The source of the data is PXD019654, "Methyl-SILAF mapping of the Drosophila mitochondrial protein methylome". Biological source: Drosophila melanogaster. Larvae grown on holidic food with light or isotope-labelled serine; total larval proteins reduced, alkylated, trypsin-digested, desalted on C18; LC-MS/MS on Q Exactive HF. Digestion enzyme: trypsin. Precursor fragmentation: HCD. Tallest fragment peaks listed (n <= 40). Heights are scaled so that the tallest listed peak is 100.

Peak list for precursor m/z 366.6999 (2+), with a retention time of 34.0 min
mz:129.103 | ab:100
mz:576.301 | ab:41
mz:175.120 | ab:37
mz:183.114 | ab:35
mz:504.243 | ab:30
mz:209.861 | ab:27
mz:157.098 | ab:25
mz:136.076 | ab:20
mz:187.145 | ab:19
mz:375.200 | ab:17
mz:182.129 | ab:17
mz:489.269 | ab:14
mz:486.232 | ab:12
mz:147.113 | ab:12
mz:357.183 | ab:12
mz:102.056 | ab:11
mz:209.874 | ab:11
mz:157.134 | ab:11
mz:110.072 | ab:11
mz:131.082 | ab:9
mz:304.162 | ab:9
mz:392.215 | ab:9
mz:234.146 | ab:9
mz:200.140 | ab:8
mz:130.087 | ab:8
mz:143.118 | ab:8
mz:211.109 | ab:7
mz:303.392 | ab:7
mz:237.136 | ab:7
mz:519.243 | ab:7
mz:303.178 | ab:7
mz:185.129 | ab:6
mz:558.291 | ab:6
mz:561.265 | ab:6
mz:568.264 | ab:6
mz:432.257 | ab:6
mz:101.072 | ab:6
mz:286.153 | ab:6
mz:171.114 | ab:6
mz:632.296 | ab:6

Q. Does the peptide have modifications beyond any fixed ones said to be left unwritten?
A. No modification to report.

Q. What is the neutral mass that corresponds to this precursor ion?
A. 731.385 Da, i.e. (m/z − 1.00728) × 2.

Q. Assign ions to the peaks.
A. 147.113 y1 +K, 234.146 y2 +S, 392.215 y4 +SA, 489.269 y5 +P, 576.301 y6 +S, 157.098 b2 +GV, 130.087 y1-NH3, 558.291 y6-H2O, 129.103 a2

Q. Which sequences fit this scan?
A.
#1 GVSPSASK [secure, 99%]

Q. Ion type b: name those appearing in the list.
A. b2.

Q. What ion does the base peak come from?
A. Peak m/z 129.103 -> a2: the first 2 residues (GV), charge 1+, minus CO.

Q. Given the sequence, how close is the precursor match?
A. The calculated m/z comes out at 366.6980, for an error of +5.3 ppm.

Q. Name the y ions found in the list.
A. y1, y2, y4, y5 and y6.